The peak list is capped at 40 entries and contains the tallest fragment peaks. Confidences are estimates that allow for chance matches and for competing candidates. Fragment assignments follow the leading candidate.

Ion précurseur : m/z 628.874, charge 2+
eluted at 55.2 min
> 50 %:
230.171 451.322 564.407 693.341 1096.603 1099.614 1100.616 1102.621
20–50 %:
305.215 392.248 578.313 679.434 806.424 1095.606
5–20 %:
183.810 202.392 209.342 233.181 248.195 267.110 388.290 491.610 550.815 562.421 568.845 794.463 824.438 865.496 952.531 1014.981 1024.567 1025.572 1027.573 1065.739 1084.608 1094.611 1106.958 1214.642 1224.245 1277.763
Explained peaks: 451.322 y1; 564.407 y2; 679.434 y3; 578.313 b4; 693.341 b5; 806.424 b6; 305.215 intact tag
Candidate: [Acetyl]-HVLWDLK[TMTpro]
Assignment confidence: secure, 98%
Calculated monoisotopic mass: 1255.7249 Da; Cleavages seen: 3 of 6; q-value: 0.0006; Species: Mus musculus; Measured neutral mass: 1255.733 Da; Order not shown by the fragments: H1-W4

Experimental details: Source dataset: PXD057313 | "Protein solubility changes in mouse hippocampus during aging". Species of origin: Mus musculus. Sample details: run type: fraction series; material: hippocampus; fraction: 34. Digest: trypsin. Fragmentation: HCD; instrument: Orbitrap Exploris 480.